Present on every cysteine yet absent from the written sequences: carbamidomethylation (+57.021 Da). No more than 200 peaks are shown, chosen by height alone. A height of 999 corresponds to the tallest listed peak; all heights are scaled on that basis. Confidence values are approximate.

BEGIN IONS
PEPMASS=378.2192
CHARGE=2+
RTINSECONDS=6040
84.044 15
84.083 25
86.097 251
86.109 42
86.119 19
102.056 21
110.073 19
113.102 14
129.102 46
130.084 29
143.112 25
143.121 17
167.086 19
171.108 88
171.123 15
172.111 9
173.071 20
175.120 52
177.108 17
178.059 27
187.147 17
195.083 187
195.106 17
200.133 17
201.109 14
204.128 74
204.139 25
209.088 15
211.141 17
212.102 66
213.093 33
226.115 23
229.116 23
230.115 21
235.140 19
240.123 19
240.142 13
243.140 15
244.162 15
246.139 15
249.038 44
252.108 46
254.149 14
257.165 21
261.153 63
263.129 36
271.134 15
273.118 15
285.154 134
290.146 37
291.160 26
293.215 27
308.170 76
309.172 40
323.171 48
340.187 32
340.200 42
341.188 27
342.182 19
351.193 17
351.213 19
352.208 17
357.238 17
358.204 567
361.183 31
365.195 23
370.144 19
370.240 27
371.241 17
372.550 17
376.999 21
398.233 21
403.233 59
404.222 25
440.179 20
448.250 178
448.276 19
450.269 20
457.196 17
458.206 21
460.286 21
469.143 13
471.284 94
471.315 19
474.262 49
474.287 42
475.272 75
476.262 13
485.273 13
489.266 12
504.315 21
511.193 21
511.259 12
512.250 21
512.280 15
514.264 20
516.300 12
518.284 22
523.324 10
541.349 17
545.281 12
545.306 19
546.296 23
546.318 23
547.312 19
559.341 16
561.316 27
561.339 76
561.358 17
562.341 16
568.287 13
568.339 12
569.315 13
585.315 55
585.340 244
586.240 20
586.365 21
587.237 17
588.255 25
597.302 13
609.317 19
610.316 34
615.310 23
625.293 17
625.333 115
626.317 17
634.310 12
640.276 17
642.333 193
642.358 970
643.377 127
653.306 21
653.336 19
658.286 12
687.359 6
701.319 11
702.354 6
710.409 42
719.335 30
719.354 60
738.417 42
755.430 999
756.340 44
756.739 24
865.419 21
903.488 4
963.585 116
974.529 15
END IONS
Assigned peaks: prec 755.430, y6 642.358, y3 358.204, L/I immonium 86.097, y5 585.340, b3 285.154, y6-NH3 625.333, y4 471.284, b2 171.108, y2 261.153, y1-H2O 129.102, y1-NH3 130.084, a4 370.240, b4 398.233, a3 257.165, b6 609.317, y2-H2O 243.140, b2 iso1 172.111
Proposed sequence: IGNLPNK
Confidence: 0.90
Mods: none
Chemical formula: C33H58N10O10
Mass error: -13.1 ppm
Matched intensity: 49%
Backbone bonds with an ion: 6 of 6
Order taken from the database: none

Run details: Conditions of this sample: organism: Helicobacter pylori. Digestion was done with trypsin.